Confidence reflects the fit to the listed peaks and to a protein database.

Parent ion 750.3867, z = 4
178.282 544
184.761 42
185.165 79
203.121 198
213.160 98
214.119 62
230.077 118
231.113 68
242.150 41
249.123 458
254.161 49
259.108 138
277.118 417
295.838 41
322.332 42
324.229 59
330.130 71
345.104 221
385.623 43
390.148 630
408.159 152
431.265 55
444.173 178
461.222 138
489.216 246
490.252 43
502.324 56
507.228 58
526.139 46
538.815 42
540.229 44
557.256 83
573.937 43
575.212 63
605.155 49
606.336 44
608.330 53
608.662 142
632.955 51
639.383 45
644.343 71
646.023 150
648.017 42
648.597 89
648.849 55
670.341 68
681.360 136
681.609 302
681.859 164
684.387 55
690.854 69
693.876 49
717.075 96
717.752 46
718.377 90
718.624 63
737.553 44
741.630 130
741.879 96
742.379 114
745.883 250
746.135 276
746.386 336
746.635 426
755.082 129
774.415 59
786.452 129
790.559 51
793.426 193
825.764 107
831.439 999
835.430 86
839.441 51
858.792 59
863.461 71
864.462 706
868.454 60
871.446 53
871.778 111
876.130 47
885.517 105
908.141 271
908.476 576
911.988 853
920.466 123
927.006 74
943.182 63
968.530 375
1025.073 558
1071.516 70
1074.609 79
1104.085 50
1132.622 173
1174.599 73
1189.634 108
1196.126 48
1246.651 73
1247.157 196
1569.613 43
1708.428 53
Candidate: EFMVNDDVLIPRPETEEVVFHLLEK
Estimated probability: 99%
Modified residues: none
Calculated mass: 2997.5158 Da
Error: +0.6 ppm
Species: Bacillus subtilis
Measured neutral mass: 2997.518 Da
Peak assignments: 185.17 -> VL-CO internal | 213.16 -> VL internal | 214.12 -> VN internal | 230.08 -> ND internal | 249.12 -> a2 | 254.16 -> PR internal | 259.11 -> b2-H2O | 277.12 -> b2 | 324.23 -> LIP internal | 330.13 -> DDV internal | 345.10 -> NDD internal | 390.15 -> b3-H2O | 408.16 -> b3 | 444.17 -> VNDD internal | 489.22 -> b4-H2O | 502.32 -> y4 | 507.23 -> b4 | 608.33 -> y15^3+ | 639.38 -> y5 | 646.02 -> y16^3+ | 648.60 -> y22^4+ | 648.85 -> y22^4+ isotope | 681.36 -> y23^4+ | 681.61 -> y23^4+ isotope | 681.86 -> y23^4+ 2nd isotope | 745.88 -> p-H2O^4+ | 746.14 -> p-NH3^4+ | 746.39 -> p-NH3^4+ isotope | 746.64 -> p-NH3^4+ 2nd isotope | 755.08 -> y19^3+ | 786.45 -> y6 | 793.43 -> y20^3+ | 831.44 -> y21^3+ | 863.46 -> y14^2+ | 864.46 -> y22^3+ | 885.52 -> y7 | 908.14 -> y23^3+ | 908.48 -> y23^3+ isotope | 911.99 -> y15^2+ | 968.53 -> y16^2+ | 1025.07 -> y17^2+ | 1074.61 -> y18^2+ | 1189.63 -> y20^2+ | 1246.65 -> y21^2+ | 1247.16 -> y21^2+ isotope

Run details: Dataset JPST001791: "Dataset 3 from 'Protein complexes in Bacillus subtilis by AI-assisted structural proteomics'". The sample was sourced from Bacillus subtilis subsp. subtilis str. 168. Sample conditions: strain: 168; material: cells, soluble proteome; treatment: in-cell crosslinking with DSSO; extract: crosslinked peptides enriched by cation exchange and size exclusion chromatography. The peptides come from proteins digested with trypsin. These spectra were measured on Orbitrap Fusion Lumos.